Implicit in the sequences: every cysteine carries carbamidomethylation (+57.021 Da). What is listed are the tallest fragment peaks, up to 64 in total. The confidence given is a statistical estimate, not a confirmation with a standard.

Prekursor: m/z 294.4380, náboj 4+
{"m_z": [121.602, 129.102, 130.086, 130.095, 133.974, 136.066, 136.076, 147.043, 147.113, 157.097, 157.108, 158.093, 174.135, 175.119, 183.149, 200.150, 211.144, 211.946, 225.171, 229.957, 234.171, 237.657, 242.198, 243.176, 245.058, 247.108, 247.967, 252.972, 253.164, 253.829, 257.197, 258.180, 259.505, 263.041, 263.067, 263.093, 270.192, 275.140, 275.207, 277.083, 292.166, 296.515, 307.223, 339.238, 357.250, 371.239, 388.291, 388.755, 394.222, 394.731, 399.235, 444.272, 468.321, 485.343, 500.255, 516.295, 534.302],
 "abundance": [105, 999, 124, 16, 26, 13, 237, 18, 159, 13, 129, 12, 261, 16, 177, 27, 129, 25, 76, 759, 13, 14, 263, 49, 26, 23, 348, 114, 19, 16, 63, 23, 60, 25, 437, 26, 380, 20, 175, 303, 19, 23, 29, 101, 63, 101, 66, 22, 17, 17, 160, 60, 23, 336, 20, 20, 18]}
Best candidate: RLEYKPIKK - 99%
PTMs: none
Calculated mass: 1173.7234 Da
Error: -0.4 ppm
Explained intensity: 51%
Taxon: Homo sapiens
Order taken from the database: R1-L2
Annotation:
129.102	y1-H2O
130.086	y1-NH3
136.076	Imm-Y
147.113	y1
242.198	a2
243.176	y4++
253.164	b2-NH3
257.197	y2-H2O
258.180	y2-NH3
259.505	y6+++
270.192	b2
275.207	y2
307.223	y5++
339.238	KPI internal
371.239	a3
388.291	y3
388.755	y6++
394.222	b6++
399.235	b3
444.272	y7-H2O++
468.321	y4-NH3
485.343	y4

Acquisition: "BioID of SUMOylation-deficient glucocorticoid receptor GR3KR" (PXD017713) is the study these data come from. Sample: Homo sapiens. Conditions of this sample: strain: Flp-In 293 T-REx; material: cells; genotype: BirA*-GR3KR SUMOylation-deficient glucocorticoid receptor (K277,293,703R), tetracycline-inducible; treatment: vehicle (ethanol); time: 6 h; extract: Strep-Tactin biotin pull-down. Protease: trypsin. Instrument: LTQ Orbitrap Elite, HCD.